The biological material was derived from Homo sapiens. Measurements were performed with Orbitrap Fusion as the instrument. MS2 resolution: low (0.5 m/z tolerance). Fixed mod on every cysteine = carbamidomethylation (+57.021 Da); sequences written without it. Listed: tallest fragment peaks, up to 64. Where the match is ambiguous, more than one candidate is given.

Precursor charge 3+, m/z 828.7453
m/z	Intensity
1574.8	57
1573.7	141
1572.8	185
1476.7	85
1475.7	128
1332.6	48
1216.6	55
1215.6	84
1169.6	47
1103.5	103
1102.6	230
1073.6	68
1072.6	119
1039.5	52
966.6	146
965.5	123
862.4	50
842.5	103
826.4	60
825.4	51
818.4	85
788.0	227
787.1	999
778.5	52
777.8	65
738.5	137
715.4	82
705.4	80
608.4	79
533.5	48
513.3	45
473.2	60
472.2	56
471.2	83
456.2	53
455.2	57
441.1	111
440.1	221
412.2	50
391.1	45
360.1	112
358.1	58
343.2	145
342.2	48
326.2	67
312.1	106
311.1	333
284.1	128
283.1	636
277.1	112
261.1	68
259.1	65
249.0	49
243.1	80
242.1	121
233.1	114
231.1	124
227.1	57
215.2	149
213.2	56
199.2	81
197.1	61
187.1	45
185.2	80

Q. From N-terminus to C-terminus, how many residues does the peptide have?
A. Length: 20 residues.

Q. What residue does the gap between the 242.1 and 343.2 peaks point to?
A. The peaks are 101.1 apart, matching threonine (T) with residue mass 101.0.

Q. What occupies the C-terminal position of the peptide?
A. Lysine, i.e. K.

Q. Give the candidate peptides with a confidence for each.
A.
* YFEITEEPPYIHFLNTFTSK[Label:13C(6)15N(2)]: 99%

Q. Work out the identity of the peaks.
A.
| m/z | ion |
|---|---|
| 242.1 | y2 |
| 277.1 | b4++ |
| 283.1 | a2 |
| 311.1 | b2 |
| 326.2 | y3-NH3 |
| 343.2 | y3 |
| 412.2 | a3 |
| 440.1 | b3 |
| 473.2 | y4-NH3 |
| 608.4 | y10++ |
| 705.4 | y6 |
| 738.5 | y12++ |
| 787.1 | y13++ |
| 818.4 | y7 |
| 842.5 | y14-H2O++ |
| 965.5 | y8 |
| 966.6 | y16++ |
| 1102.6 | y9 |
| 1103.5 | y9 isotope |
| 1215.6 | y10 |
| 1216.6 | y10 isotope |
| 1475.7 | y12 |
| 1476.7 | y12 isotope |
| 1572.8 | y13 |
| 1573.7 | y13 isotope |

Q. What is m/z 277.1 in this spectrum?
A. What appears at m/z 277.1 is b4++, namely the first 4 residues (YFEI), charge 2+.

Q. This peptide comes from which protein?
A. Coronin-1B (CORO1B, Q9BR76), residues 294 to 313.

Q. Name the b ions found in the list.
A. b2, b3 and b4.